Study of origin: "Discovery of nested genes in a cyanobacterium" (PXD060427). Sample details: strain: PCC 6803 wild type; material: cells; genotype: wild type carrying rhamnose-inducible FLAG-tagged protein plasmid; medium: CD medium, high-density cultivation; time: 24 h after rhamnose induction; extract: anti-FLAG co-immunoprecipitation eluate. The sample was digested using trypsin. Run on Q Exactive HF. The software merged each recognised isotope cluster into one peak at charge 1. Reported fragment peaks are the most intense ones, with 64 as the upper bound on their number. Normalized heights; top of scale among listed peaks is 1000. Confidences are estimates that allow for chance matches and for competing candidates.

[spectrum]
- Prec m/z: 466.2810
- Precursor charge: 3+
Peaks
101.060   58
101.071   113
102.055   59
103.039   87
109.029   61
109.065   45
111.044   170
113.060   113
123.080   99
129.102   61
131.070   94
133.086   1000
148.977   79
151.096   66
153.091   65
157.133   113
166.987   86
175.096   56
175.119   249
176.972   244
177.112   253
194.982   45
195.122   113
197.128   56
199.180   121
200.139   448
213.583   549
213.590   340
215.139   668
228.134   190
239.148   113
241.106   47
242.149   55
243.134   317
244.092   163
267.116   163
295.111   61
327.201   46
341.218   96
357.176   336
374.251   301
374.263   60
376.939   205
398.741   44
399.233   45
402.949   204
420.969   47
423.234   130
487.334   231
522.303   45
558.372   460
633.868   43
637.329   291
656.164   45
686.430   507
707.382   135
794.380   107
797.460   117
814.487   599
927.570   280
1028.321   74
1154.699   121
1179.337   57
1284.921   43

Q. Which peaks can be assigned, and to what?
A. Imm-Q (101.07), Imm-E (102.06), y1 (175.12), a2 (215.14), b2 (243.13), NLL internal (341.22), b3 (357.18), y3 (374.25), y7-NH3²⁺ (399.23), y4 (487.33), y5 (558.37), y6 (686.43), y7-NH3 (797.46), y7 (814.49), y8 (927.57), y10 (1154.70)

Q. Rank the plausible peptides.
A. {"LENLLQQAIAKR": 0.99}

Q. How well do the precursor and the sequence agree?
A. Computed m/z 466.2805, giving +1.0 ppm error.